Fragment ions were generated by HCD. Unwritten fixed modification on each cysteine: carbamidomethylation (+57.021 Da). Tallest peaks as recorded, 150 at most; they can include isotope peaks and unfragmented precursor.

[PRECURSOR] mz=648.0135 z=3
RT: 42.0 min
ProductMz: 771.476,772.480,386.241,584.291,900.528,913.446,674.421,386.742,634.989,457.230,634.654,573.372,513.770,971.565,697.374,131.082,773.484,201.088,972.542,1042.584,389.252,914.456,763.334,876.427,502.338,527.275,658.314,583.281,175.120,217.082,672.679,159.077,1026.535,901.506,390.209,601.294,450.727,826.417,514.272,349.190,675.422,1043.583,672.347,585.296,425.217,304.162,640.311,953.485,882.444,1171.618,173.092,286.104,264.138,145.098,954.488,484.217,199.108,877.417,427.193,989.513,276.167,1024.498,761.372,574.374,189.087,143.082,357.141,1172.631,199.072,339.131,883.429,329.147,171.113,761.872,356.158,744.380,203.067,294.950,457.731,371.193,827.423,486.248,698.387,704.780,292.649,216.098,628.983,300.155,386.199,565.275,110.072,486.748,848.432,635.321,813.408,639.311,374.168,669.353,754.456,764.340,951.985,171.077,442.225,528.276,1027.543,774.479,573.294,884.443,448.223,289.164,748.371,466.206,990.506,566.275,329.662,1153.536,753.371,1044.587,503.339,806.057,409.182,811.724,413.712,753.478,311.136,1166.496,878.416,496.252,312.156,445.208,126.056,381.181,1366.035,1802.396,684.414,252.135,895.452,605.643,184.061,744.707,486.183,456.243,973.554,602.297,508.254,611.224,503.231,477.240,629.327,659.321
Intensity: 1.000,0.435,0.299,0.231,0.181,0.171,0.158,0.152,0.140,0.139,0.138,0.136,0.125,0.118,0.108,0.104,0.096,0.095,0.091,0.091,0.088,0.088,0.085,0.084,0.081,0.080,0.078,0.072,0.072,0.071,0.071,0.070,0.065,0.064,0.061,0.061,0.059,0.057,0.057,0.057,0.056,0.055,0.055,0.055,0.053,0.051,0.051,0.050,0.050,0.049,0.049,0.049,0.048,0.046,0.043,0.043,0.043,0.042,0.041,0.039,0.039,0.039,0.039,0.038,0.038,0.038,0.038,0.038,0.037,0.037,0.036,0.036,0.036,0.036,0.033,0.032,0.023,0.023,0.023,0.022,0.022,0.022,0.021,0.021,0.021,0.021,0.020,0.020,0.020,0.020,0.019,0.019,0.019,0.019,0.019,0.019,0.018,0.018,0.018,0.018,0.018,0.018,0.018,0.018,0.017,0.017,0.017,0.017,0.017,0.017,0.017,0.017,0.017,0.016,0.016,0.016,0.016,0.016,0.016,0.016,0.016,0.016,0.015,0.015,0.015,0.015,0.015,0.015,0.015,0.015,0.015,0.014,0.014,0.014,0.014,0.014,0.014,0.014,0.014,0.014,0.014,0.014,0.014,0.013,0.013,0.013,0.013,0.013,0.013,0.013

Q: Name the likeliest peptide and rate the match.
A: SAGGTAGVGLEAAEPTALLTR [very strong, 99%]

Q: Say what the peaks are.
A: 131.082 -> a2, 143.082 -> internal-AA, 145.098 -> internal-TA-CO, 159.077 -> b2, 171.113 -> internal-GL, 173.092 -> internal-TA, 175.120 -> y1, 199.108 -> internal-PT, 201.088 -> internal-EA, 216.098 -> b3, 276.167 -> y2, 300.155 -> internal-GLE, 356.158 -> b5-H2O, 371.193 -> internal-GLEA, 374.168 -> b5, 386.241 -> y7²⁺, 386.742 -> y7²⁺ 13C, 389.252 -> y3, 427.193 -> b6-H2O, 445.208 -> b6, 484.217 -> b7-H2O, 502.338 -> y4, 503.339 -> y4 13C, 573.372 -> y5, 574.374 -> y5 13C, 583.281 -> b8-H2O, 601.294 -> b8, 602.297 -> b8 13C, 640.311 -> b9-H2O, 658.314 -> b9, 659.321 -> b9 13C, 674.421 -> y6, 675.422 -> y6 13C, 754.456 -> y7-NH3, 771.476 -> y7, 772.480 -> y7 13C, 773.484 -> y7 13C2, 882.444 -> b11-H2O, 900.528 -> y8, 953.485 -> b12-H2O, 954.488 -> b12-H2O 13C, 971.565 -> y9, 1024.498 -> b13-H2O, 1042.584 -> y10, 1043.583 -> y10 13C, 1044.587 -> y10 13C2, 1153.536 -> b14-H2O, 1171.618 -> y11, 1172.631 -> y11 13C

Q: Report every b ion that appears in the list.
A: b2, b3, b5, b6, b8 and b9.

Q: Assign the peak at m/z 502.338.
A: Assignment for m/z 502.338: y4, i.e. the last 4 residues (LLTR), charge 1+.

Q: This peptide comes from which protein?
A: Oxysterols receptor LXR-alpha (NR1H3, Q13133), residues 49 to 69.